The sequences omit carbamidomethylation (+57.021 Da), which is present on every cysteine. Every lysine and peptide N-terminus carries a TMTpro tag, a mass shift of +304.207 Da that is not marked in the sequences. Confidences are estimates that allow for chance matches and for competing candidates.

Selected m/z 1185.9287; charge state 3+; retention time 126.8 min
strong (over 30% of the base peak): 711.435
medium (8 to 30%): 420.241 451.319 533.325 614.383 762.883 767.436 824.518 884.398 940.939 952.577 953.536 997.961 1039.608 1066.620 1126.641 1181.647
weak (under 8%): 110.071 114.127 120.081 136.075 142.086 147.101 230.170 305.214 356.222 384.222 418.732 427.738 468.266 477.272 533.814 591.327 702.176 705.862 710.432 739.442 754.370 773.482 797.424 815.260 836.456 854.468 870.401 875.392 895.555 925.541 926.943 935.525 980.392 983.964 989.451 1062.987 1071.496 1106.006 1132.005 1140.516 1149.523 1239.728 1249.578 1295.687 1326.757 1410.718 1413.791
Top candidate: DLPHSVIDNDNY(+79.97)LNFSSLSSGALPYK selected as M+1 (prob. 0.99)
Monoisotopic mass: 3553.7627 Da | Bonds covered: 24 of 25 | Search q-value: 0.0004 | Source protein: Pleckstrin homology-like domain family B member 2 (PHLDB2, Q86SQ0) | Species: Homo sapiens | Precursor neutral mass: 3554.764 Da (M+1 peak) | Order taken from the database: P3-H4
Peak identities: 110.071 [immonium H] | 120.081 [immonium F] | 136.075 [immonium Y] | 305.214 [intact tag] | 356.222 [y3^2] | 384.222 [b4^2] | 418.732 [b5-18^2] | 420.241 [b1] | 427.738 [b5^2] | 451.319 [y1] | 468.266 [b6-18^2] | 477.272 [b6^2] | 533.325 [b2] | 533.814 [b7^2] | 591.327 [b8^2] | 614.383 [y2] | 705.862 [b10^2] | 711.435 [y3] | 739.442 [a4] | 754.370 [b11-17^2] | 762.883 [b11^2] | 767.436 [b4] | 824.518 [y4] | 836.456 [b5-18] | 854.468 [b5] | 875.392 [b12-18^2] | 884.398 [b12^2] | 895.555 [y5] | 925.541 [a6] | 935.525 [b6-18] | 940.939 [b13^2] | 952.577 [y6] | 953.536 [b6] | 989.451 [b14-17^2] | 997.961 [b14^2] | 1039.608 [y7] | 1062.987 [b15-17^2] | 1066.620 [b7] | 1071.496 [b15^2] | 1106.006 [b16-18^2] | 1126.641 [y8] | 1149.523 [b17-18^2] | 1181.647 [b8] | 1239.728 [y9] | 1249.578 [b19-18^2] | 1295.687 [b9] | 1326.757 [y10] | 1410.718 [b10] | 1413.791 [y11]

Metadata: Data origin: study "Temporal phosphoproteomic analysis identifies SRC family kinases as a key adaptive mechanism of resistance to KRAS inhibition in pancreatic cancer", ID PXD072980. Biological source: Homo sapiens. Sample details: strain: Panc 04.03; material: pancreatic cancer cells. The proteins underwent trypsin digestion. Precursors were fragmented using HCD; instrument: Orbitrap Exploris 480.